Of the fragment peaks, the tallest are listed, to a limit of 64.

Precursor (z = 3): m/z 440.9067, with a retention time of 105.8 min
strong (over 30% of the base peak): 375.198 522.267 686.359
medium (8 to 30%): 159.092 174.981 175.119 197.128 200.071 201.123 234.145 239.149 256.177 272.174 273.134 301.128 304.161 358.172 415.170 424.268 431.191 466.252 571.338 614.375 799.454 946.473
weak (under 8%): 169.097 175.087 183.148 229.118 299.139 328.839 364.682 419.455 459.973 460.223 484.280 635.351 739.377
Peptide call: VRPAFDIFAER (confidence 99%)
Mods: none
Precursor mass error: -0.3 ppm
Backbone bonds with an ion: 8 of 10
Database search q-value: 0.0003
From protein: DMSO reductase chain A (dmsA, O67280)
Position in protein: 348-358
Taxon: Aquifex aeolicus
Peaks accounted for: 169.097 = internal-PA; 175.119 = y1; 201.123 = internal-DI-CO; 229.118 = internal-DI; 239.149 = b2-NH3; 256.177 = b2; 304.161 = y2; 358.172 = y3-NH3; 375.198 = y3; 424.268 = b4; 431.191 = internal-PAFD; 522.267 = y4; 571.338 = b5; 635.351 = y5; 686.359 = b6

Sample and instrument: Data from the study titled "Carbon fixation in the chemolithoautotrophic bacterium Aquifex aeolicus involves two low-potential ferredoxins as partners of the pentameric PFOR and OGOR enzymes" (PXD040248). Source organism: Aquifex aeolicus. Sample conditions: strain: VF5; material: cells; medium: SME mineral medium with thiosulfate under H2/CO2; time: late exponential phase; extract: total protein extract (5% SDS), S-Trap digestion. Digestion was done with trypsin. The spectra come from Q Exactive, and fragmentation was by HCD.